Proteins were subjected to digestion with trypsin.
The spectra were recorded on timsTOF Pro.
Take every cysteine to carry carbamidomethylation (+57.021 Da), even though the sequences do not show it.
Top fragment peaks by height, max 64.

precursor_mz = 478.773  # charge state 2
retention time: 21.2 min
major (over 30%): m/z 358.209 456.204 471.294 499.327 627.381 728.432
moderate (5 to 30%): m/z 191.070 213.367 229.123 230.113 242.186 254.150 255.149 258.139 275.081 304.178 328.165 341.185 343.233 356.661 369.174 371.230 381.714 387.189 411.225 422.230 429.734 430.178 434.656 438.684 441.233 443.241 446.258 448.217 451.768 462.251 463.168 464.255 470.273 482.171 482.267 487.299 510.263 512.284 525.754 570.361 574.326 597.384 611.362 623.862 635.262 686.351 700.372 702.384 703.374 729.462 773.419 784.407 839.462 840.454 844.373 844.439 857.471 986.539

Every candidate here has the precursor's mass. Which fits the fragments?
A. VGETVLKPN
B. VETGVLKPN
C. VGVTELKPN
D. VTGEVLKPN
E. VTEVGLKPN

VETGVLKPN, listed as B.

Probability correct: 0.99
Assigned peaks: 230.113 (y2); 242.186 (int. LK); 341.185 (y3-NH3); 358.209 (y3); 369.174 (b4-H2O); 371.230 (int. TGVL); 387.189 (b4); 471.294 (y4); 570.361 (y5); 627.381 (y6); 728.432 (y7); 839.462 (y8-H2O); 840.454 (y8-NH3); 857.471 (y8)